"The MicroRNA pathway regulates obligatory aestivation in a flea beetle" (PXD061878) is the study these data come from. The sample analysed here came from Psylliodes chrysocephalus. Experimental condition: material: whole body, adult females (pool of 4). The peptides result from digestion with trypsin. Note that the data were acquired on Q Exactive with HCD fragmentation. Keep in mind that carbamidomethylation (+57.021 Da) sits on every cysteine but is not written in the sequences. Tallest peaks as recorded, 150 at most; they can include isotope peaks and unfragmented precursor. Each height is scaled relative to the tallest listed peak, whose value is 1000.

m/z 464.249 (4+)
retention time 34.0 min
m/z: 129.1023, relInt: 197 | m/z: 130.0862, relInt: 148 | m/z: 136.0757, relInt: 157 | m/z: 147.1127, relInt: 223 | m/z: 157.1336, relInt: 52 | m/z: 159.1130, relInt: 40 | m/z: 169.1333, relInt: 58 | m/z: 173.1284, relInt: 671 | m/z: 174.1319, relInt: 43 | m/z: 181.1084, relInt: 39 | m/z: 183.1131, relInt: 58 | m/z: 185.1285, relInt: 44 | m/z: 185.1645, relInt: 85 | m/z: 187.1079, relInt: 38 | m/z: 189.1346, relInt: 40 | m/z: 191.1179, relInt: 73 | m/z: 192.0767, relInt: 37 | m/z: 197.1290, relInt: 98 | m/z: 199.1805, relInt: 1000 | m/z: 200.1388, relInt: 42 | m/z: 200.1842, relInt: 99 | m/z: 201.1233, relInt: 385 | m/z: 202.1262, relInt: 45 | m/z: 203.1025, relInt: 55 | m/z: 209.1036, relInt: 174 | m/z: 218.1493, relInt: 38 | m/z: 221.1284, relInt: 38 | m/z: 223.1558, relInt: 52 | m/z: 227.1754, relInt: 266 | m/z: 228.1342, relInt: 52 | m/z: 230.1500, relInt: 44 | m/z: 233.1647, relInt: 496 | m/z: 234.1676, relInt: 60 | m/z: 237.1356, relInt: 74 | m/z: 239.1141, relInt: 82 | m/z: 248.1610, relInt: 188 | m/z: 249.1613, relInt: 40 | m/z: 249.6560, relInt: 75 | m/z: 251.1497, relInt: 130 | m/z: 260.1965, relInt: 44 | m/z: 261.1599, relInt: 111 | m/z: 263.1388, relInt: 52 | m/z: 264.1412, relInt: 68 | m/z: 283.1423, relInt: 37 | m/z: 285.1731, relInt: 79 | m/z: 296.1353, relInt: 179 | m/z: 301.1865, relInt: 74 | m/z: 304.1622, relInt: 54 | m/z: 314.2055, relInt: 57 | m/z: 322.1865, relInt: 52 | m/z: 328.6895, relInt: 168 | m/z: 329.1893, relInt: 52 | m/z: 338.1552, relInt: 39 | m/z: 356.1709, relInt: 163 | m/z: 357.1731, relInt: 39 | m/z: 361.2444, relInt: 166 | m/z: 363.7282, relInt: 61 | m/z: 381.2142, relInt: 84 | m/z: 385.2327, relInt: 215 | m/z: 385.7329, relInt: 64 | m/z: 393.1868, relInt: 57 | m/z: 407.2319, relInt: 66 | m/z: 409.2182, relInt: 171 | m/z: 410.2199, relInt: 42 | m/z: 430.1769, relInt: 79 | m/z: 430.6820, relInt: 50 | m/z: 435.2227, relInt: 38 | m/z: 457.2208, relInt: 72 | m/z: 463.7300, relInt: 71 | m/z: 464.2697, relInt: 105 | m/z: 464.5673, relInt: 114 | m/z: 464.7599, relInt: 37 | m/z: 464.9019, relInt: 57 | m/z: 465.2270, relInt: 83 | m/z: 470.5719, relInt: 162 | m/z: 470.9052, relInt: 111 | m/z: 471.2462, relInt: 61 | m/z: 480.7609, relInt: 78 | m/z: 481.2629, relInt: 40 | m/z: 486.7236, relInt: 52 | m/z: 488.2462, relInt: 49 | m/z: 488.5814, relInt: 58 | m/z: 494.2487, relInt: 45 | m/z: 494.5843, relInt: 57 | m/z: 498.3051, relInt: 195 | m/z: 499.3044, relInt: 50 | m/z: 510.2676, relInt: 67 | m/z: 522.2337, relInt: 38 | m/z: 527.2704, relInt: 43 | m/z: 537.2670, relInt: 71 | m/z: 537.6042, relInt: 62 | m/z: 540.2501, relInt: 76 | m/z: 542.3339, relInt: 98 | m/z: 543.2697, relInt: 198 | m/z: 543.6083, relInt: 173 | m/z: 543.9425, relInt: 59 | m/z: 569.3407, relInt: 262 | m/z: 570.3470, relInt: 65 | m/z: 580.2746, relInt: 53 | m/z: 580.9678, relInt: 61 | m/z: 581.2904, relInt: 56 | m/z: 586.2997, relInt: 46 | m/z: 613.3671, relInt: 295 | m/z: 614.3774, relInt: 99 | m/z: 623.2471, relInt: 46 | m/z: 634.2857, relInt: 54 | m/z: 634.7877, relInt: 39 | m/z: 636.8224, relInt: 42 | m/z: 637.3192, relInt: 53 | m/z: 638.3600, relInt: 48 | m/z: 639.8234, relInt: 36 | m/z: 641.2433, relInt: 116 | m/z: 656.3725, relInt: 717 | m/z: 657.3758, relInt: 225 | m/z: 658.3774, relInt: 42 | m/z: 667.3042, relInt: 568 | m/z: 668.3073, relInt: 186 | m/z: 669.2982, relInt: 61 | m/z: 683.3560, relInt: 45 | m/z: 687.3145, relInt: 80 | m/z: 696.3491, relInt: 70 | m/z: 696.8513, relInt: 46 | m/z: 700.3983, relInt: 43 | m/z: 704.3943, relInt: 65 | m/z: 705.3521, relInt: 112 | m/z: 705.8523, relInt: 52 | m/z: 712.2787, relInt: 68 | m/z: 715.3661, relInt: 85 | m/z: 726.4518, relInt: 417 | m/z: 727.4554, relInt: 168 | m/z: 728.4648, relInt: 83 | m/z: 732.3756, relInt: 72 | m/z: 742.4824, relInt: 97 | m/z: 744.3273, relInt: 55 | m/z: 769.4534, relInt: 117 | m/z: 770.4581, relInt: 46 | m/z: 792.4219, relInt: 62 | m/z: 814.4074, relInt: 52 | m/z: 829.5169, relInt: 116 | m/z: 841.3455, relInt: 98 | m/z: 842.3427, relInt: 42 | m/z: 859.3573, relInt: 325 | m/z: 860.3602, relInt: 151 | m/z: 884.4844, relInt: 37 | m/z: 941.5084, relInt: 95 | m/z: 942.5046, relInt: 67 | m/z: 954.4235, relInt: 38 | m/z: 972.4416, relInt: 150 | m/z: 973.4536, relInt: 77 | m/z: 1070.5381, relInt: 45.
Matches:
#1 LLFAHTTEGDLSAHITK, probability 0.99
Chemical formula: C83H132N22O26
Precursor neutral mass: 1852.967 Da
Fragment ions:
147.1127,y1
248.1610,y2
361.2444,y3
498.3051,y4
249.6560,y4^2+
569.3407,y5
285.1731,y5^2+
656.3725,y6
328.6895,y6^2+
769.4534,y7
385.2327,y7^2+
884.4844,y8
941.5084,y9
1070.5381,y10
586.2997,y11^2+
636.8224,y12^2+
705.3521,y13^2+
470.5719,y13^3+
494.2487,y14^3+
814.4074,y15^2+
580.9678,y16^3+
227.1754,b2
543.2697,b10^2+
129.1023,y1-18
130.0862,y1-17
230.1500,y2-18
638.3600,y6-18
527.2704,y10-17^2+
696.3491,y13-18^2+
199.1805,a2
296.1353,internal SAH
322.1865,internal AHI
356.1709,internal FAH
409.2182,internal LSAH
457.2208,internal FAHT
200.1842,a2 isotope
329.1893,y6^2+ isotope
357.1731,internal FAH isotope
385.7329,y7^2+ isotope
410.2199,internal LSAH isotope
470.9052,y13^3+ isotope
494.5843,y14^3+ isotope
499.3044,y4 isotope
570.3470,y5 isotope
637.3192,y12^2+ isotope
657.3758,y6 isotope
658.3774,y6 2nd isotope
696.8513,y13-18^2+ isotope
705.8523,y13^2+ isotope
770.4581,y7 isotope
942.5046,y9 isotope